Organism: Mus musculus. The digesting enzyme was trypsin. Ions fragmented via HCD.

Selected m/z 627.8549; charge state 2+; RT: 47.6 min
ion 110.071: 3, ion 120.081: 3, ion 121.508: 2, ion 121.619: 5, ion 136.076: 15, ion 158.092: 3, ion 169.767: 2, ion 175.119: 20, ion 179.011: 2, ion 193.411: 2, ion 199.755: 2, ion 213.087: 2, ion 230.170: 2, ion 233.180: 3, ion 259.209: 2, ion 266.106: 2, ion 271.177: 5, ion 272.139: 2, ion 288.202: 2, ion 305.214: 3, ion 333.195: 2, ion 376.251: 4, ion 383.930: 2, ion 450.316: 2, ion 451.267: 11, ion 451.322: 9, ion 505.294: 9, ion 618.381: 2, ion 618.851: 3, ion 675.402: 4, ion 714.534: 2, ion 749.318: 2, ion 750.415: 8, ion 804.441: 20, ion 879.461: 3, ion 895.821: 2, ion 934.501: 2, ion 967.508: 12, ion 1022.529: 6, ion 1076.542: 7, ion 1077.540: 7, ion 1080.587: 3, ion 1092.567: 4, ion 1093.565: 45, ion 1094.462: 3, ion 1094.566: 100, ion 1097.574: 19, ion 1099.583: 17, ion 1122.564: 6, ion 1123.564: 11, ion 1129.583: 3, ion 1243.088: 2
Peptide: [TMTpro]-AELGEYIR (99%)
Molecular formula: C50[13C]7H92N12[15N]2O17; Calculated monoisotopic mass: 1253.6940 Da; Precursor mass error: +1.0 ppm; Intensity explained: 30%; Bonds covered: 7 of 7; Protein match: Cytoplasmic dynein 1 heavy chain 1 (Dync1h1, Q9JHU4); Position in protein: 2510-2517
Peak identities: Imm-Y 136.076, y1-NH3 158.092, y1 175.119, y2-NH3 271.177, y2 288.202, cleaved tag 305.214, b1 376.251, y3 451.267, b2 505.294, b3 618.381, prec-H2O^2 618.851, b4 675.402, y6 750.415, b5 804.441, y7 879.461, b6 967.508, b7 1080.587